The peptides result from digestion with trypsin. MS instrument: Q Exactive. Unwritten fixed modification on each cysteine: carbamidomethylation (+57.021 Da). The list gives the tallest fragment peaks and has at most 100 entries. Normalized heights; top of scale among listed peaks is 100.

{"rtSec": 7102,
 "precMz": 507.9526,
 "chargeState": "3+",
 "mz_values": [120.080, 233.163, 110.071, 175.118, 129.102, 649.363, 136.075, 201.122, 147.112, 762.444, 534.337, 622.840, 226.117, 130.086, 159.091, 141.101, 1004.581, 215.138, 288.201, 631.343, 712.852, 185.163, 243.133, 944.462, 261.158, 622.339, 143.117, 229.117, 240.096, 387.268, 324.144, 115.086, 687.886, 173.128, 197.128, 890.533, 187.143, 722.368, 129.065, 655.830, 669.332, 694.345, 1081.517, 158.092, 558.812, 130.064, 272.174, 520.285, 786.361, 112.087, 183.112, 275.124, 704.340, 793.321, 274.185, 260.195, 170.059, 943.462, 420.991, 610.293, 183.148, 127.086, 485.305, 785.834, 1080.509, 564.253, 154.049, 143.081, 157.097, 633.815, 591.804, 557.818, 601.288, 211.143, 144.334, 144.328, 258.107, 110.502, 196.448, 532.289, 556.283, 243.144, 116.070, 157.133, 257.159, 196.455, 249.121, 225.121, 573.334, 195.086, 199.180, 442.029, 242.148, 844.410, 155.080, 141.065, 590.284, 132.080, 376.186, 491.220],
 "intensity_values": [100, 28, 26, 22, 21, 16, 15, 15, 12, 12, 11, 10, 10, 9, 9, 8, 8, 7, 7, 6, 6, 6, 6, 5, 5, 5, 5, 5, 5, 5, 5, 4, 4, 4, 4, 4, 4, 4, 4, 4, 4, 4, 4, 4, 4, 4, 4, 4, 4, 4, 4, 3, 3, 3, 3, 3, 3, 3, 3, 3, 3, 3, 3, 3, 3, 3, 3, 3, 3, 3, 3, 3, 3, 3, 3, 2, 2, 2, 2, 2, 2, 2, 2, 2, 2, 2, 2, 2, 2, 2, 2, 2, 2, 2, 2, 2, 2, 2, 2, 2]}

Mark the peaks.
- Imm-R-NH3, 112.087
- Imm-F, 120.080
- y1-NH3, 158.092
- y1, 175.118
- internal LD-CO, 201.122
- internal LE-CO, 215.138
- internal LE-H2O, 225.121
- internal LD, 229.117
- a2, 233.163
- internal EQ-H2O, 240.096
- internal LE, 243.133
- b2-H2O, 243.144
- y2-NH3, 257.159
- internal EQ, 258.107
- b2, 261.158
- y2, 274.185
- internal LDF, 376.186
- y3, 387.268
- y4, 534.337
- y9-H2O++, 557.818
- y10-H2O++, 622.339
- y10++, 631.343
- y5, 649.363
- y11++, 687.886
- y6, 762.444
- y7, 890.533
- y8, 1004.581

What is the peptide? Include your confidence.
FLEQNKLDFIVR - secure, 99%

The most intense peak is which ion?
m/z 120.080 is identified as Imm-F, representing the immonium ion of phenylalanine.